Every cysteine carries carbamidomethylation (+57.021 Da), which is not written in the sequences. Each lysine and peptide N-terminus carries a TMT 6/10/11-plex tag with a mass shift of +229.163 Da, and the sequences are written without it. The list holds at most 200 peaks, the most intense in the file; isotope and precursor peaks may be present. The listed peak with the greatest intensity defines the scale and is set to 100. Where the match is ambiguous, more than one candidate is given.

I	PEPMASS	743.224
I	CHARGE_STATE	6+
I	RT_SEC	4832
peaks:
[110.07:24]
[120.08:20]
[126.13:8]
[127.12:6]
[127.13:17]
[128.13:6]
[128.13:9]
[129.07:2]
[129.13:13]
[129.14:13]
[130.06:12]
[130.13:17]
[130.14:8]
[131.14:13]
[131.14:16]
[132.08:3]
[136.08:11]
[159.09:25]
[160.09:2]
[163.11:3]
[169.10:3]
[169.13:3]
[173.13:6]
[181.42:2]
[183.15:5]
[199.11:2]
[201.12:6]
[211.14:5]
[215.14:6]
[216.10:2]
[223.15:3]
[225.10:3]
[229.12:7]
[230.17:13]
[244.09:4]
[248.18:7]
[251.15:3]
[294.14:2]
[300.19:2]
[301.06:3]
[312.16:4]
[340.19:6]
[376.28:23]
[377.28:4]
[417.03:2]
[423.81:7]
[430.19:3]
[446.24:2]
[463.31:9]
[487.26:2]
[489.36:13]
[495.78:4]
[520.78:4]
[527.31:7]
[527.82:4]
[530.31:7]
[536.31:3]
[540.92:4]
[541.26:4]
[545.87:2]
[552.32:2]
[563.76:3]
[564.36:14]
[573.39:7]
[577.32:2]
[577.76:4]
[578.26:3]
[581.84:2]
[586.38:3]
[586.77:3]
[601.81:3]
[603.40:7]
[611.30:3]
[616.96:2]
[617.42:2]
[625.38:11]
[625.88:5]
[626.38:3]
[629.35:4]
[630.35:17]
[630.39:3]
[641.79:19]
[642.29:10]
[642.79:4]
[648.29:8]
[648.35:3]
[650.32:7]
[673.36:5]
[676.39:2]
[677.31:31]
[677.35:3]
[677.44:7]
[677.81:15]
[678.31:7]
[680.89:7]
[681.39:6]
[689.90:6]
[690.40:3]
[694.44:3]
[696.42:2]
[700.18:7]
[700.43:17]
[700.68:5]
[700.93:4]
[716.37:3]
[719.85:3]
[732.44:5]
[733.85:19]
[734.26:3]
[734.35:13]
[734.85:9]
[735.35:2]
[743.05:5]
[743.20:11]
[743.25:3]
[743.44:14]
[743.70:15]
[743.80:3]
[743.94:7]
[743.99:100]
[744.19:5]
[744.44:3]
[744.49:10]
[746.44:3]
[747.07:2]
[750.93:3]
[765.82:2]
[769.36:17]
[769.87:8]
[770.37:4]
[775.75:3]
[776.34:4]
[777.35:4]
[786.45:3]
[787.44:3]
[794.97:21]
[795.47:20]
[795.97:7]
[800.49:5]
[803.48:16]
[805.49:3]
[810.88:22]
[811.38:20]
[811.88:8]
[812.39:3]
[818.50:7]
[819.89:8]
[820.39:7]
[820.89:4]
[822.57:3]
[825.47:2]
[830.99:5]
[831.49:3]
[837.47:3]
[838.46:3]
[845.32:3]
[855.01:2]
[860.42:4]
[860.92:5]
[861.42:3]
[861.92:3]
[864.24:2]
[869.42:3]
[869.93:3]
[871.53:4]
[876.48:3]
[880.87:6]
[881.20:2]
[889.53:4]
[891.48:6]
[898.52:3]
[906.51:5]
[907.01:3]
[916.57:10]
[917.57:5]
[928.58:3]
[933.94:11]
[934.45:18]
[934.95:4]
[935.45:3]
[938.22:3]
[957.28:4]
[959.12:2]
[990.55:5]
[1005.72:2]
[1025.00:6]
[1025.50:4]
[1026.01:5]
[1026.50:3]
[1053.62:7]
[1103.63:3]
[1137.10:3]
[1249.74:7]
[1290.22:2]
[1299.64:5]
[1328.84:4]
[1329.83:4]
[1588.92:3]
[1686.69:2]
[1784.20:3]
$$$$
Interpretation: DMGDQPSGHQAIATVEISIVENSWAPLEPVHLAENLK - 99%
Mods: only the fixed ones | Bonds covered: 21 of 36 | Species: Mus musculus
Ions assigned:
- imm(H), 110.07
- reporter ion, 126.13
- reporter ion, 127.12
- reporter ion, 127.13
- reporter ion, 128.13
- reporter ion, 128.13
- reporter ion, 129.13
- reporter ion, 129.14
- reporter ion, 130.13
- reporter ion, 130.14
- reporter ion, 131.14
- reporter ion, 131.14
- imm(W), 159.09
- imm(W) M+1, 160.09
- internal-AP, 169.10
- internal-TV-CO, 173.13
- internal-PL-CO, 183.15
- internal-TV, 201.12
- internal-PL, 211.14
- internal-DQ-CO, 216.10
- internal-HL-CO, 223.15
- internal-VE, 229.12
- cleaved tag, 230.17
- internal-DQ, 244.09
- internal-HL, 251.15
- internal-SIV, 300.19
- internal-PLE, 340.19
- y1, 376.28
- y1 M+1, 377.28
- internal-VENS, 430.19
- y2, 489.36
- y7++, 527.31
- y7++ M+1, 527.82
- y12+++, 530.31
- internal-PLEPV, 536.31
- b9++, 577.76
- b9++ M+1, 578.26
- y3-NH3, 586.38
- y3, 603.40
- y9++, 625.38
- y9++ M+1, 625.88
- y9++ M+2, 626.38
- b10++, 641.79
- b10++ M+1, 642.29
- b10++ M+2, 642.79
- b4, 648.29
- internal-PLEPVH, 673.36
- b11++, 677.31
- b11++ M+1, 677.81
- b11++ M+2, 678.31
- y10-H2O++, 680.89
- y10-H2O++ M+1, 681.39
- y10++, 689.90
- y10++ M+1, 690.40
- y4, 732.44
- b12++, 733.85
- b12++ M+1, 734.35
- b12++ M+2, 734.85
- b12++ M+3, 735.35
- y11++, 746.44
- b13++, 769.36
- b13++ M+1, 769.87
- b13++ M+2, 770.37
- b5, 776.34
- b5 M+1, 777.35
- y5-NH3, 786.45
- y12++, 794.97
- y12++ M+1, 795.47
- y12++ M+2, 795.97
- y5, 803.48
- b14-H2O++, 810.88
- b14-H2O++ M+1, 811.38
- b14-H2O++ M+2, 811.88
- b14-H2O++ M+3, 812.39
- b14++, 819.89
- b14++ M+1, 820.39
- b14++ M+2, 820.89
- b15-H2O++, 860.42
- b15-NH3++, 860.92
- b15-NH3++ M+1, 861.42
- b15-NH3++ M+2, 861.92
- b15++, 869.42
- b15++ M+1, 869.93
- y6, 916.57
- y6 M+1, 917.57
- b16++, 933.94
- b16++ M+1, 934.45
- b16++ M+2, 934.95
- b16++ M+3, 935.45
- b18-H2O++, 1025.00
- b18-H2O++ M+1, 1025.50
- b18-H2O++ M+2, 1026.01
- y7, 1053.62
- y9, 1249.74
- y12, 1588.92

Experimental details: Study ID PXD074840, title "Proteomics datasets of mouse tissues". Species of origin: Mus musculus. Digestion protease: trypsin. Acquired on Orbitrap Exploris 240 with HCD.